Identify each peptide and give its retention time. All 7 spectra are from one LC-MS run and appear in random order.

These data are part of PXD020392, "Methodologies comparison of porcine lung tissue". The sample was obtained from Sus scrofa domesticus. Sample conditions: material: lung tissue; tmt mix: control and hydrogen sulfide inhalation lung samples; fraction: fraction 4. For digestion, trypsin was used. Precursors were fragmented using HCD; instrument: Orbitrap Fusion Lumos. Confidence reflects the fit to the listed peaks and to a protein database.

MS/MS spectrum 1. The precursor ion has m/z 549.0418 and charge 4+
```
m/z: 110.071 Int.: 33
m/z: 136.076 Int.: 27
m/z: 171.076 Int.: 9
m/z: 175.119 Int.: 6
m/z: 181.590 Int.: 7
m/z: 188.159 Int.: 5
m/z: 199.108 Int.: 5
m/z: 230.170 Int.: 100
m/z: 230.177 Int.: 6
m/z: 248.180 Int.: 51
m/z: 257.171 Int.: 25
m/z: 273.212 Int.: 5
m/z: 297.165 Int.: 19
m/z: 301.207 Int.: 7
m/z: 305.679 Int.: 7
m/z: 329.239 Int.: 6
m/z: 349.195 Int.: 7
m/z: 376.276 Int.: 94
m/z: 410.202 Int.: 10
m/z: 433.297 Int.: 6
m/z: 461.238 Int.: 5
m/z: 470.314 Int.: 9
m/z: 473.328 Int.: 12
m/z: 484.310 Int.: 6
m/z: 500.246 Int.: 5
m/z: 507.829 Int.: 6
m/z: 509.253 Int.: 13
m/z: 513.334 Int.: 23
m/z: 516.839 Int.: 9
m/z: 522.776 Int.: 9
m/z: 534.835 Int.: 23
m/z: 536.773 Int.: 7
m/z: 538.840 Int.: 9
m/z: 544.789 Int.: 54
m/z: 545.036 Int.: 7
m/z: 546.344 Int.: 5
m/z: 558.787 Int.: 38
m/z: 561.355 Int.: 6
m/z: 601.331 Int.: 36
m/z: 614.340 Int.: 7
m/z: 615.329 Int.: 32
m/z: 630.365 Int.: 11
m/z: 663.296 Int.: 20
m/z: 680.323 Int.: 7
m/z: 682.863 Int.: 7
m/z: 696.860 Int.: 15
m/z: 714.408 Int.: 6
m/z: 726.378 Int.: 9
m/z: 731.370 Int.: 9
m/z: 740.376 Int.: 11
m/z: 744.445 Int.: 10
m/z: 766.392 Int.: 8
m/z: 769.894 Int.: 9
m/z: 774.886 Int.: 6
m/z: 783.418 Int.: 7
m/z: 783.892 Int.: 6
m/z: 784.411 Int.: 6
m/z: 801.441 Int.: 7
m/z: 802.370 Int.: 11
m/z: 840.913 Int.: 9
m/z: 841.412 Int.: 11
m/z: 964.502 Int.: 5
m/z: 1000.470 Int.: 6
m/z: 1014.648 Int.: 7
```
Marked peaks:
376.276: y1+
513.334: y2+
257.171: y2++
714.408: y4+
801.441: y5+
964.502: y6+
301.207: b1+
461.238: b2+
663.296: b4+
410.202: b5++
509.253: b7++
558.787: b8++
615.329: b9++
696.860: b10++
740.376: b11++
783.892: b12++
840.913: b13++
305.679: y3-NH3++
349.195: y4-NH3++
784.411: y5-NH3+
802.370: b5-NH3+
1000.470: b7-NH3+
500.246: b7-H2O++
731.370: b11-H2O++
774.886: b12-H2O++
273.212: a1+
544.789: precursor-NH3++++
199.108: int PT
110.071: H immonium
136.076: Y immonium
230.170: intact tag
545.036: precursor-NH3++++ isotope
841.412: b13++ isotope
Leading candidate: (+229.16)-AC(+57.02)SDRPTVIYSSNHK(+229.16) (0.99)
Retention time: 58.7 min

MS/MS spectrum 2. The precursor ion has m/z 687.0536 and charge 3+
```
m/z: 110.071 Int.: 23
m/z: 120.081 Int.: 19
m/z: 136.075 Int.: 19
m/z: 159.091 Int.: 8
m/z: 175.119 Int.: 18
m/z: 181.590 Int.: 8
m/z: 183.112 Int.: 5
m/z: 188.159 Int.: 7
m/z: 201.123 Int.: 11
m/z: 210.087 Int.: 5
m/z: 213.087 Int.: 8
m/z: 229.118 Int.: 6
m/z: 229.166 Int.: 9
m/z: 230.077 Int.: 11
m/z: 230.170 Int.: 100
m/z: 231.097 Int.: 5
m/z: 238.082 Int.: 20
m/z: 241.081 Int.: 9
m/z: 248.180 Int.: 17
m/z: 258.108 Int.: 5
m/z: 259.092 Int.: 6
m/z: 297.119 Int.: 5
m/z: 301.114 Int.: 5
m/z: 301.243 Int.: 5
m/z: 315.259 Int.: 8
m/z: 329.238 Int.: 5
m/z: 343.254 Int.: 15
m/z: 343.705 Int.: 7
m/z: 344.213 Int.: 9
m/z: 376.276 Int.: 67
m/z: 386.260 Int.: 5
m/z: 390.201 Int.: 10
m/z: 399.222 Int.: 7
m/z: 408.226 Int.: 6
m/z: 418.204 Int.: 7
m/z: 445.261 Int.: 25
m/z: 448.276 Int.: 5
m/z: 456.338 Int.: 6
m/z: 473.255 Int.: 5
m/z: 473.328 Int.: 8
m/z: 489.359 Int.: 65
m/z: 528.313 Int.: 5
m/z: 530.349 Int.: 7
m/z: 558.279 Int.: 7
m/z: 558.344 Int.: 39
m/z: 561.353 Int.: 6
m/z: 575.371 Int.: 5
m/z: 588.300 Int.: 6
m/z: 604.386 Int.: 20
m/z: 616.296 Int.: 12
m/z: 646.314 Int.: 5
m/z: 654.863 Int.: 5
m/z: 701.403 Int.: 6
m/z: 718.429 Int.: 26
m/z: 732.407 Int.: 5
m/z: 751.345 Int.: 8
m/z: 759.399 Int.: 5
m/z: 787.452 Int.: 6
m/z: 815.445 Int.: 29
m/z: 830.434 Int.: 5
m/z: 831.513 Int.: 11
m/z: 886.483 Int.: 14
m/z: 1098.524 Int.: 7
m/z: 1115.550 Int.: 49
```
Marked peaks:
376.276: y1+
489.359: y2+
604.386: y3+
718.429: y4+
831.513: y5+
344.213: b1+
445.261: b2+
558.344: b3+
815.445: b5+
886.483: b6+
1115.550: b8+
701.403: y4-NH3+
1098.524: b8-NH3+
530.349: a3+
787.452: a5+
201.123: int DI-CO
229.118: int DI
230.077: int ND
258.108: int QE
301.114: int AND
230.170: intact tag
Leading candidate: (+229.16)-NTLQEANDILNN(+0.98)LK(+229.16) (0.99)
Retention time: 140.4 min

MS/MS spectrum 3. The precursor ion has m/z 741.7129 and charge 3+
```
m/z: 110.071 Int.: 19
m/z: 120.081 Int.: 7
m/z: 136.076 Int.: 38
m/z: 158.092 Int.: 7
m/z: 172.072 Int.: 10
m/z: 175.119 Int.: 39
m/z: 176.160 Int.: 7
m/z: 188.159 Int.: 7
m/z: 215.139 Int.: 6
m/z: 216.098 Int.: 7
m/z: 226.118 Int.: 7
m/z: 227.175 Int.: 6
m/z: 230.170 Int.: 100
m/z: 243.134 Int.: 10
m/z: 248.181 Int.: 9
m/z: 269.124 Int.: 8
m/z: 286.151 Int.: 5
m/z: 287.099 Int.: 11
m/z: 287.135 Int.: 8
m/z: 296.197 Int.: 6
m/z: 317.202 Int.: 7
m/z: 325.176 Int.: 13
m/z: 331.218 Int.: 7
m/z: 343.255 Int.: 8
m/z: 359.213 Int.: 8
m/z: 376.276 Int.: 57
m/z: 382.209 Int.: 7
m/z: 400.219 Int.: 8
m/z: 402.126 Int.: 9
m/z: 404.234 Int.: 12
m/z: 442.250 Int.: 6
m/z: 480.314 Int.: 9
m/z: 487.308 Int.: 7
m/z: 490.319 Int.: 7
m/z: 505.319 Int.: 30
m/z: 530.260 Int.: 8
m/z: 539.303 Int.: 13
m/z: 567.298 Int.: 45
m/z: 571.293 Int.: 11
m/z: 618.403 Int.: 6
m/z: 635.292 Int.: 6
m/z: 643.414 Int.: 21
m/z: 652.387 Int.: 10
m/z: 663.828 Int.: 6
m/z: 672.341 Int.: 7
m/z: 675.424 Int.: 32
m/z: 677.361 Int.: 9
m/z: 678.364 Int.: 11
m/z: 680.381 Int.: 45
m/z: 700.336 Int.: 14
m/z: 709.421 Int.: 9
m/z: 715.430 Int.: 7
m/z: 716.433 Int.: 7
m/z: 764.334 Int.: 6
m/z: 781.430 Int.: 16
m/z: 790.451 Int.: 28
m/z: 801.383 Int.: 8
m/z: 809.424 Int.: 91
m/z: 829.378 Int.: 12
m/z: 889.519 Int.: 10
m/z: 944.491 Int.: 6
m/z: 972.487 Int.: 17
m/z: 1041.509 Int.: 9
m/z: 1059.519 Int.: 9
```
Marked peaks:
376.276: y1+
505.319: y2+
618.403: y3+
675.424: y4+
790.451: y5+
889.519: y6+
317.202: b1+
404.234: b2+
567.298: b3+
680.381: b4+
809.424: b5+
972.487: b6+
1059.519: b7+
487.308: y2-H2O+
1041.509: b7-H2O+
539.303: a3+
652.387: a4+
781.430: a5+
944.491: a6+
215.139: int LE-CO
216.098: int SQ
243.134: int LE
136.076: Y immonium
230.170: intact tag
Leading candidate: (+229.16)-SSYLEYSQM(+15.99)VDGLEK(+229.16) (0.99)
Retention time: 126.5 min

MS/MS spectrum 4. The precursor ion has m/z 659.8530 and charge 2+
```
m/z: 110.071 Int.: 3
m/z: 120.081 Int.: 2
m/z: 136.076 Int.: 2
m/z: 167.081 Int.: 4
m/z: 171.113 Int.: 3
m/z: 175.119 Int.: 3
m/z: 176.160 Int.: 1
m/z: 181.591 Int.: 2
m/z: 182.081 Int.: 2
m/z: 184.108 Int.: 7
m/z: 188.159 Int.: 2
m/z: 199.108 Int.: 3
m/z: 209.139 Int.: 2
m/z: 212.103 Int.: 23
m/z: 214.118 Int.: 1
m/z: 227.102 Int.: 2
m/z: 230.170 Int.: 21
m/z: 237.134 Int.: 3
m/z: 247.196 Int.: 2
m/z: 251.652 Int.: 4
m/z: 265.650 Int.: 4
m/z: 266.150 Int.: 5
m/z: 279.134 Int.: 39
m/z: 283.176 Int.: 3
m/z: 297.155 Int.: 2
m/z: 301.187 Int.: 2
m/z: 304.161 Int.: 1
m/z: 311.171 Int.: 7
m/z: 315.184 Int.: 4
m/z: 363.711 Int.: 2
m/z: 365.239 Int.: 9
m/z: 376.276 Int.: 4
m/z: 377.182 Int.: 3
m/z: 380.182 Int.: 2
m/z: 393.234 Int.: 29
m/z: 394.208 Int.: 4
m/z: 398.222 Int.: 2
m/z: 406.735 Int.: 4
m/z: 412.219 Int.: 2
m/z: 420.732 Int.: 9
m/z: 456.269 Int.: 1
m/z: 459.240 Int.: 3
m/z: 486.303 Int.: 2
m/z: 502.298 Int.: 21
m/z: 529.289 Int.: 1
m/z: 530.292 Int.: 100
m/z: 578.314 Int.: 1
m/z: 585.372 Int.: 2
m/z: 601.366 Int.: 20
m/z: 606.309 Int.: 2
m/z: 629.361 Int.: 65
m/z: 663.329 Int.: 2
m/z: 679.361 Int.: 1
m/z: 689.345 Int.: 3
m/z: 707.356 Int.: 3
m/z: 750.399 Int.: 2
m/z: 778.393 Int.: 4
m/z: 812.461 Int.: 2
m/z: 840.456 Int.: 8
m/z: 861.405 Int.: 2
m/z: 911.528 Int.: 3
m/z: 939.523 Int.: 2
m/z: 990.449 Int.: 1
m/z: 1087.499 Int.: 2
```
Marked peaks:
182.081: y1+
279.134: y2+
380.182: y3+
393.234: b1+
530.292: b2+
629.361: b3+
363.711: b4++
840.456: b5+
420.732: b5++
939.523: b6+
412.219: b5-NH3++
365.239: a1+
502.298: a2+
601.366: a3+
812.461: a5+
911.528: a6+
171.113: int TP-CO
184.108: int PN-CO
199.108: int TP
209.139: int HV-CO
212.103: int PN
214.118: int NV
237.134: int HV
311.171: int VPN
110.071: H immonium
136.076: Y immonium
230.170: intact tag
Leading candidate: (+229.16)-YHVPNVTPY (0.99)
Retention time: 104.3 min

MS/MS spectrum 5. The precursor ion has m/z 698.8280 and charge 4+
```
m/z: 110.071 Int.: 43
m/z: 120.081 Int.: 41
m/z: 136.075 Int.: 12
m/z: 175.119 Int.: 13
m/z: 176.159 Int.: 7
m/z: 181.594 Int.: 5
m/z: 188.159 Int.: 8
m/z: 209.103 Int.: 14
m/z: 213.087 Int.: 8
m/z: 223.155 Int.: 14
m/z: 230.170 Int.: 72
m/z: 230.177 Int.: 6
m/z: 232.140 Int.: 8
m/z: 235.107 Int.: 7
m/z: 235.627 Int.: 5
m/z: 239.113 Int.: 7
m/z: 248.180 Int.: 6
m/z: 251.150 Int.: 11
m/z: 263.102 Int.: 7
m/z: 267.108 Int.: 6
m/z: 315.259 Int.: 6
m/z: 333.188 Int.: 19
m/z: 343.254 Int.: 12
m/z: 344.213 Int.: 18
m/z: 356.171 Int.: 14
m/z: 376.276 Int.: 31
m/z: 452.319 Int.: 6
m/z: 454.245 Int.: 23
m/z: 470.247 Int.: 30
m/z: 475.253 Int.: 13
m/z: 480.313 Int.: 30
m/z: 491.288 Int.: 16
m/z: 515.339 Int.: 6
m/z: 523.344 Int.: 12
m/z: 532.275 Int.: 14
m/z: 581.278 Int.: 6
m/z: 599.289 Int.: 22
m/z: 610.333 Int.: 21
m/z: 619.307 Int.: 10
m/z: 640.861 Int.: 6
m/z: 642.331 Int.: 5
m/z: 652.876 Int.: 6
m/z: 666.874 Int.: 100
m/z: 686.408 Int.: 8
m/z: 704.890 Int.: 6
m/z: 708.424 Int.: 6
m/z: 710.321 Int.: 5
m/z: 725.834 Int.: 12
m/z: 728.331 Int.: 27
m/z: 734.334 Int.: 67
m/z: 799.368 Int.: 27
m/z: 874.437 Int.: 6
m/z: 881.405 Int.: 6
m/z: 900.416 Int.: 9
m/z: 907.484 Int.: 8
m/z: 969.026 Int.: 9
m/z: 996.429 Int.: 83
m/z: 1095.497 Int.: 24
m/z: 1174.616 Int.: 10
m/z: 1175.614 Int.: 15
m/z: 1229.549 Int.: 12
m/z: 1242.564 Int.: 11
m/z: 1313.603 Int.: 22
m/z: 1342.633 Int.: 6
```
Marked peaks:
175.119: y1+
232.140: y2+
333.188: y3+
470.247: y4+
235.627: y4++
599.289: y5+
728.331: y6+
799.368: y7+
900.416: y8+
1229.549: y11+
1342.633: y12+
344.213: b1+
475.253: b2+
532.275: b3+
619.307: b4+
734.334: b5+
881.405: b6+
996.429: b7+
1095.497: b8+
1242.564: b9+
1313.603: b10+
725.834: b11++
581.278: y5-H2O+
710.321: y6-H2O+
209.103: int AH
223.155: int HI-CO
235.107: int DF-CO
239.113: int HT
251.150: int HI
263.102: int DF
267.108: int EH
356.171: int FAH
110.071: H immonium
120.081: F immonium
230.170: intact tag
Leading candidate: (+229.16)-NMGSDFDVFAHITNNTAEEHTGR (0.99)
Retention time: 124.2 min

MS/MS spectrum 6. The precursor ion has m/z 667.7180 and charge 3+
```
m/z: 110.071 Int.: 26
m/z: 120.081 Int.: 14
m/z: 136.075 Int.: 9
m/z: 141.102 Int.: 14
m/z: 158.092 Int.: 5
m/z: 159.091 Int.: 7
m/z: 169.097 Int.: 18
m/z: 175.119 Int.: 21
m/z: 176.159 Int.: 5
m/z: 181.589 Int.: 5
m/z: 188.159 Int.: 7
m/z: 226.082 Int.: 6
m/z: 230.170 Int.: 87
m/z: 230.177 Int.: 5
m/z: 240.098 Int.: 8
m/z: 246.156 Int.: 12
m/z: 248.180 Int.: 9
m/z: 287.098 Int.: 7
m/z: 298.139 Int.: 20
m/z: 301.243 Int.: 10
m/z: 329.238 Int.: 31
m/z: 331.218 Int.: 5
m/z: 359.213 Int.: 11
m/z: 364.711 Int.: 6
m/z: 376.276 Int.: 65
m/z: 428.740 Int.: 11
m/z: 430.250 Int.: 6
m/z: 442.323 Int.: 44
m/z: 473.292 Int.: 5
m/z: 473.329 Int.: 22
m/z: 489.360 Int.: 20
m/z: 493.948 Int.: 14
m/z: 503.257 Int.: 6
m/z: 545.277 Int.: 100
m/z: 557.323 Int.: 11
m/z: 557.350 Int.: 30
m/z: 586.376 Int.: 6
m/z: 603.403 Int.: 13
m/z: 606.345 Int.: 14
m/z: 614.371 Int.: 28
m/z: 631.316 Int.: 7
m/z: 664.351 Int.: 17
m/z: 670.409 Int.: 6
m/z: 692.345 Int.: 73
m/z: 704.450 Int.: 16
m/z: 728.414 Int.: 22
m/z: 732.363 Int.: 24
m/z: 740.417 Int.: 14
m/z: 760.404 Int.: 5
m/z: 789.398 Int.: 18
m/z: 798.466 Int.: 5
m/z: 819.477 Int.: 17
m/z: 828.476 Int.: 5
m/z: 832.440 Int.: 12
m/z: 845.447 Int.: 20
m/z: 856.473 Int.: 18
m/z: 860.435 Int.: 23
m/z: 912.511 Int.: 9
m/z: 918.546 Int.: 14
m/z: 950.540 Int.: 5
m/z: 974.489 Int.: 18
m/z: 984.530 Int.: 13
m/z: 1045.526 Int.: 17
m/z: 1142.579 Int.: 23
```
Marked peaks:
376.276: y1+
489.360: y2+
603.403: y3+
704.450: y4+
819.477: y5+
918.546: y6+
329.238: b1+
442.323: b2+
557.350: b3+
614.371: b4+
728.414: b5+
856.473: b6+
984.530: b7+
586.376: y3-NH3+
301.243: a1+
828.476: a6+
287.098: int N(+0.98)GN
230.170: intact tag
Leading candidate: (+229.16)-VLN(+0.98)GNQQVVDTNLK(+229.16) (0.99)
Retention time: 116.6 min

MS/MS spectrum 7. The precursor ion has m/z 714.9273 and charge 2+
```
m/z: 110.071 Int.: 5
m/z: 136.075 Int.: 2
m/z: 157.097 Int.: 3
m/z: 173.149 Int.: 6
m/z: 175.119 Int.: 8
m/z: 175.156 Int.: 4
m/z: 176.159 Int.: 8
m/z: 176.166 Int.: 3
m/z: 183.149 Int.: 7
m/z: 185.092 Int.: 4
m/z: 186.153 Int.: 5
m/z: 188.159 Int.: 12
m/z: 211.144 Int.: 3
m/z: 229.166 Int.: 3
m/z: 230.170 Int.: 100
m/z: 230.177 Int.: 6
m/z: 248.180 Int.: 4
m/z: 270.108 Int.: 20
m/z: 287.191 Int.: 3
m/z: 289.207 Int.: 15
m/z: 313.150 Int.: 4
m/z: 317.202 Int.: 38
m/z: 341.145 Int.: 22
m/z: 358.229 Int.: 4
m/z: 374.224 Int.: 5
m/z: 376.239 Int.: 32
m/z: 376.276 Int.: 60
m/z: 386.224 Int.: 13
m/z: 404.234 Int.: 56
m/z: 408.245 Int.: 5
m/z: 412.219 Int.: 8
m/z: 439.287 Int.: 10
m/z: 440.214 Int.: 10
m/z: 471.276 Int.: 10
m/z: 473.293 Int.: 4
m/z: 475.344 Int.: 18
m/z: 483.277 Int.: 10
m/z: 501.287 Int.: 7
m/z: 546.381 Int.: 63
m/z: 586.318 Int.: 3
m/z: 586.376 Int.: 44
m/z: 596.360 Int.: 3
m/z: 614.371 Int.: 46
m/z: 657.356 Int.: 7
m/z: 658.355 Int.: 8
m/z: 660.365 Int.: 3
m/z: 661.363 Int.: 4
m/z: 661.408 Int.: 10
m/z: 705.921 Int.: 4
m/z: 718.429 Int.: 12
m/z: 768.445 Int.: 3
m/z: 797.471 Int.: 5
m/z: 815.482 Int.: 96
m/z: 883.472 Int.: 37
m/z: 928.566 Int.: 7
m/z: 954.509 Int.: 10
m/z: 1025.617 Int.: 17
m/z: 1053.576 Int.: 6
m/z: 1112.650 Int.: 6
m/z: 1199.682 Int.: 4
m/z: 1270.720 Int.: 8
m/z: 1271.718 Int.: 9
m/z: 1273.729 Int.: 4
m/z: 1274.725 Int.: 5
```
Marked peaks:
376.276: y1+
475.344: y2+
546.381: y3+
661.408: y4+
718.429: y5+
815.482: y6+
408.245: y6++
928.566: y7+
1025.617: y8+
1112.650: y9+
317.202: b1+
404.234: b2+
501.287: b3+
614.371: b4+
768.445: b6+
883.472: b7+
954.509: b8+
1053.576: b9+
797.471: y6-H2O+
386.224: b2-H2O+
483.277: b3-H2O+
596.360: b4-H2O+
289.207: a1+
376.239: a2+
473.293: a3+
586.376: a4+
705.921: precursor-H2O++
157.097: int SP-CO
183.149: int PL-CO
185.092: int SP
211.144: int PL
270.108: int PGD
341.145: int PGDA
440.214: int PGDAV
230.170: intact tag
Leading candidate: (+229.16)-SSPLPGDAVK(+229.16) (0.99)
Retention time: 83.9 min